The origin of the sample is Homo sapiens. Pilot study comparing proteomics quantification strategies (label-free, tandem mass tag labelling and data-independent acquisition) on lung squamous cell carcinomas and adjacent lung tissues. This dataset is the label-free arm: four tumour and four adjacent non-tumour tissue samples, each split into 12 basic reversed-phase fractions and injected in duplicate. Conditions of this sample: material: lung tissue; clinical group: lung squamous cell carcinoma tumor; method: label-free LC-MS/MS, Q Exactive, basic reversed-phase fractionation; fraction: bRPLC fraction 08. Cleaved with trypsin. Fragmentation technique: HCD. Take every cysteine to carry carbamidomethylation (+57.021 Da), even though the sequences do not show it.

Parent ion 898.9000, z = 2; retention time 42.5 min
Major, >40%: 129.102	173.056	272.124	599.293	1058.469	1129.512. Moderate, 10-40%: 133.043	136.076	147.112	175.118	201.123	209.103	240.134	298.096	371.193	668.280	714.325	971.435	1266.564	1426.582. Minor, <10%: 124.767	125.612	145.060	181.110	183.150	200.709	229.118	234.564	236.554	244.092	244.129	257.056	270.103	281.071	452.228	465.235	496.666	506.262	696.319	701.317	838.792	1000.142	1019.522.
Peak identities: y1+ +R 175.118, y3+ +YN 452.228, y4+ +F 599.293, y5+ +D 714.325, y7+ +AW 971.435, y8+ +S 1058.469, y9+ +A 1129.512, y10+ +H 1266.564, y11+ +C 1426.582, b1+ +[Carbamyl]-E 173.056, b2+ +V 272.124, b3+ +V 371.193, b5+ +CH 668.280, y5-H2O+ 696.319, a1+ 145.060, a2+ 244.129, internal HA-CO 181.110, internal HA 209.103, internal CH-CO 270.103, internal CH 298.096, immonium C(cam) 133.043, immonium Y 136.076
Match: [Carbamyl]-EVVCHASAWDFYNR
P(correct): 90%
Modified residues: carbamylation on the N-terminus
Formula: C79H109N23O24S
Calculated monoisotopic mass: 1795.7737 Da
Precursor mass error: +6.6 ppm
Cleavages seen: 11 of 13
Protein match: Angiotensin-converting enzyme (ACE, P12821)
Taxon: Homo sapiens